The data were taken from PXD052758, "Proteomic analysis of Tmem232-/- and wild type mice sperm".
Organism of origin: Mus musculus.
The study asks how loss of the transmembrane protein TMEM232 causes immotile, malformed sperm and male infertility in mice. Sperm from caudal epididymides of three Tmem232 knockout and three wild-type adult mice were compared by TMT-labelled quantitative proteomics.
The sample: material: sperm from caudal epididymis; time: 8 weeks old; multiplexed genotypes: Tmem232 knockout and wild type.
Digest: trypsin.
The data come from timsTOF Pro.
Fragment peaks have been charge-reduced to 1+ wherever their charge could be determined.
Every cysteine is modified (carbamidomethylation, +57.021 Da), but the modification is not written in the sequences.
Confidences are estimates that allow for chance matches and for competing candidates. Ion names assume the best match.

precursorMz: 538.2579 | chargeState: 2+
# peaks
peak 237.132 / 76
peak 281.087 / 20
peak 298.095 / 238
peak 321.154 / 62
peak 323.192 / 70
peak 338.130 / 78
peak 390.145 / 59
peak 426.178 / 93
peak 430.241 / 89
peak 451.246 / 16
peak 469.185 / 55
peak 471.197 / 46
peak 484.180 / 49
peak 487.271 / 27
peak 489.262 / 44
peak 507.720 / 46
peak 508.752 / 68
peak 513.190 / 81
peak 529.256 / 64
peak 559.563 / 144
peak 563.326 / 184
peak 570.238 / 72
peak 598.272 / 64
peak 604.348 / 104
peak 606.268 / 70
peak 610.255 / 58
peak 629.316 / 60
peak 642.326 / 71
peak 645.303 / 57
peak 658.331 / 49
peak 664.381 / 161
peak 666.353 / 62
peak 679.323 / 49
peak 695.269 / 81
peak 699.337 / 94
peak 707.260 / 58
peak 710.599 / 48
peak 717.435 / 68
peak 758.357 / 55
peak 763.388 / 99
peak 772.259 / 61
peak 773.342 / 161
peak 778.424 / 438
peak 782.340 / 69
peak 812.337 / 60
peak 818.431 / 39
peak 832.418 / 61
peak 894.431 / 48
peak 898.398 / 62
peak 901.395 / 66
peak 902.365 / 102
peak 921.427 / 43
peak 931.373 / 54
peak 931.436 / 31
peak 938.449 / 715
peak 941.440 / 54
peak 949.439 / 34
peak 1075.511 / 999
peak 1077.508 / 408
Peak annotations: y4 563.326, y5 664.381, y6 778.424, y7 938.449, b2 298.095, b4 513.190, b6 773.342, b7 901.395, y7-NH3 921.427, parent-H2O++ 529.256, parent 1075.511
Putative peptide: HCNTLFQR
Confidence: secure, 99%
Also possible: -
Mods: only the fixed ones
Calculated monoisotopic mass: 1074.5029 Da
Explained intensity: 48%
Bond coverage: 6 of 7
Protein: Serine protease 43 (Prss43, Q76HL1)
Protein positions: 271-278
Organism: Mus musculus
Neutral mass: 1074.501 Da